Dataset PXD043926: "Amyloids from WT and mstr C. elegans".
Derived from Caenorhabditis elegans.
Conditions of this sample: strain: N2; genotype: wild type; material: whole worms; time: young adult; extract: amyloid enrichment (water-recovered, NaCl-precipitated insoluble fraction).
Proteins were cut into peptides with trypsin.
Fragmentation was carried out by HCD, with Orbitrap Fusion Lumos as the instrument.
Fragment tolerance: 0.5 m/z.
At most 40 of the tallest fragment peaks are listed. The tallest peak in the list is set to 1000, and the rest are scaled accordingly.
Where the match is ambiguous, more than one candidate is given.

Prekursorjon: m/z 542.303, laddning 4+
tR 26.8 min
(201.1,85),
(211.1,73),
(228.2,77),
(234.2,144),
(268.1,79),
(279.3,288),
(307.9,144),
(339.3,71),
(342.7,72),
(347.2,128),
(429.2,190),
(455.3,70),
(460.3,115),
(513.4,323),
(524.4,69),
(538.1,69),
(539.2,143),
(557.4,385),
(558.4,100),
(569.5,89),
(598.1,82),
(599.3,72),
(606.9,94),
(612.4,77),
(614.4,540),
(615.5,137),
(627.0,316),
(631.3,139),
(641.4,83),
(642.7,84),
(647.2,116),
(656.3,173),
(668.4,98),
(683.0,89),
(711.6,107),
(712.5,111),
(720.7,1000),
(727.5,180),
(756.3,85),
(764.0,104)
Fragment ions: y(2) 234.2, y(3) 347.2, y(4) 460.3, y(5) 557.4, y(5)^2+ 279.3, y(6) 614.4, y(6)^2+ 307.9, y(7) 727.5, y(12)^2+ 642.7, y(14)^2+ 764.0, y(18)^3+ 647.2, b(2) 228.2, b(4) 455.3, b(13)^2+ 720.7, b(2)-NH3 211.1, b(3)-NH3 339.3, p-H2O^4+ 538.1, y(5) M+1 558.4, y(6) M+1 615.5
Potential peptides: {"NLKVNAGWKPDTDIGPLISK": "99%"}
Mods: none
Calculated monoisotopic mass: 2165.1845 Da
Share of listed intensity explained: 60%
Backbone bonds with an ion: 10 of 19
Protein: Probable methylmalonate-semialdehyde/malonate-semialdehyde dehydrogenase [acylating], mitochondrial (alh-8, P52713)
Residues: 332-351
Protein's organism: Caenorhabditis elegans
Residues the ladder does not order: N1-L2, K3-V4, N5-A6, G7-W8, K9-D13, S19-K20